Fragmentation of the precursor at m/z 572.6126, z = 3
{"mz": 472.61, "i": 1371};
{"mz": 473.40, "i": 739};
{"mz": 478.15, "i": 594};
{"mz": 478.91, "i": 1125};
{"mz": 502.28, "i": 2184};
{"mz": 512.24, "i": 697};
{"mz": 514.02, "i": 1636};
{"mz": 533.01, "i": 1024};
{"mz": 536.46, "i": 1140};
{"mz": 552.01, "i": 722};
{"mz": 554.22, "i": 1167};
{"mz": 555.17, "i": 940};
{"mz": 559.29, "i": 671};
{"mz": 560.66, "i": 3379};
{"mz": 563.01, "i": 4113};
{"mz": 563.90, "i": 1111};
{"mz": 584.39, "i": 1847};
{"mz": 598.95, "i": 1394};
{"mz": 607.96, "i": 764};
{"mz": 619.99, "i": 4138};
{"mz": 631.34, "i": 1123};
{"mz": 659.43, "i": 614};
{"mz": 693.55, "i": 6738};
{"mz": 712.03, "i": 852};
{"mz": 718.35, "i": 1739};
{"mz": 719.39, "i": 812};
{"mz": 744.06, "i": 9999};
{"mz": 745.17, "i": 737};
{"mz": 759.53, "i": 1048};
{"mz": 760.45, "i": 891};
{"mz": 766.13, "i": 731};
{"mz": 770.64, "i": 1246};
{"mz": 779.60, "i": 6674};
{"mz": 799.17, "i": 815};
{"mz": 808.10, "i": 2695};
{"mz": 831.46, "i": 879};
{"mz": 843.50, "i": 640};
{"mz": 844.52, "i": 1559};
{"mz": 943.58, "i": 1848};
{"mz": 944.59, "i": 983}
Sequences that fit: {"TGATFAGTTYKDPETR": 0.99}
Theoretical neutral mass: 1714.8162 Da | Mass error: -0.2 ppm | Measured neutral mass: 1714.816 Da
Fragment ions: {"b5": 478.15, "y4": 502.28, "y10(2+)": 584.39, "b12-18(2+)": 598.95, "b12(2+)": 607.96, "y11(2+)": 619.99, "y12(2+)": 693.55, "b14-18(2+)": 712.03, "y13(2+)": 744.06, "y14(2+)": 779.60, "y15(2+)": 808.10}

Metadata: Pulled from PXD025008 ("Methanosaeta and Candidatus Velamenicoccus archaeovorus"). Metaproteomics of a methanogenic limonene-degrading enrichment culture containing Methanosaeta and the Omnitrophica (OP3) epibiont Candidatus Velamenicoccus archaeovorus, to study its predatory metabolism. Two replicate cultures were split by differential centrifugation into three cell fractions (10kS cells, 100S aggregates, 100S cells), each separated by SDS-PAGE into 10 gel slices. The sample: run type: fraction series; organism: Methanosaeta and Candidatus Velamenicoccus archaeovorus (enrichment culture); material: cells; medium: methanogenic medium with limonene as carbon source; fraction: gel slice 10. enzyme=trypsin. MS2 spectra: CID, acquired on LTQ Orbitrap Velos. Fragment masses are of low resolution, good to about 0.5 m/z.